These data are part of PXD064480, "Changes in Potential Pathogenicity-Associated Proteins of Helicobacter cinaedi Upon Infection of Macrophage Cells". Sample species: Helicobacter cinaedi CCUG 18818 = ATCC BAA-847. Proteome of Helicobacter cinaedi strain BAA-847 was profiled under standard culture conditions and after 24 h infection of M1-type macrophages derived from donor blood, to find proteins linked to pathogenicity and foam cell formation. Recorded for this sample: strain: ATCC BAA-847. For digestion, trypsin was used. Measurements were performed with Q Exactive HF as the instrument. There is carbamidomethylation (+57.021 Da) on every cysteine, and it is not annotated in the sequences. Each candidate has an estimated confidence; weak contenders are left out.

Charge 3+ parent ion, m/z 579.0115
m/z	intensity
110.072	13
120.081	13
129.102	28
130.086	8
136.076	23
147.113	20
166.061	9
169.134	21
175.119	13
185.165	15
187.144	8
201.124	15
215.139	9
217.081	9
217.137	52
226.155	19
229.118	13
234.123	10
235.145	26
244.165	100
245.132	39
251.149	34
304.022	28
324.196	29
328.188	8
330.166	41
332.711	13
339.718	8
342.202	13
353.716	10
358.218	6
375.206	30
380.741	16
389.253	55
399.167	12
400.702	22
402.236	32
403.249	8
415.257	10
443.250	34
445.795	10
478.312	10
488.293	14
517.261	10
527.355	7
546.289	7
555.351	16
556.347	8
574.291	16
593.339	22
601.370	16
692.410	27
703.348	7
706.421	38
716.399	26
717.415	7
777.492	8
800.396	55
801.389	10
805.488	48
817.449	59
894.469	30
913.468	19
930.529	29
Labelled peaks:
y2 244.165
y7 817.449
b7 805.488
internal ITD 330.166
b6 706.421
internal ITDI 443.250
b2 251.149
y3 375.206
y8 930.529
y1-H2O 129.102
y6 716.399
b5 593.339
y1 147.113
y2-H2O 226.155
y5 601.370
y4 488.293
imm. H 110.072
internal DIL 342.202
b6++ 353.716
b4 478.312
y1-NH3 130.086
a7 777.492
internal VDL 328.188
b7++ 403.249
Best candidate: LHKVDLVITDILMPK (prob. 99%)
Calculated mass: 1734.0114 Da; Precursor mass error: +0.8 ppm; Share of listed intensity explained: 46%; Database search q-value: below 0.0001; Observed mass: 1734.013 Da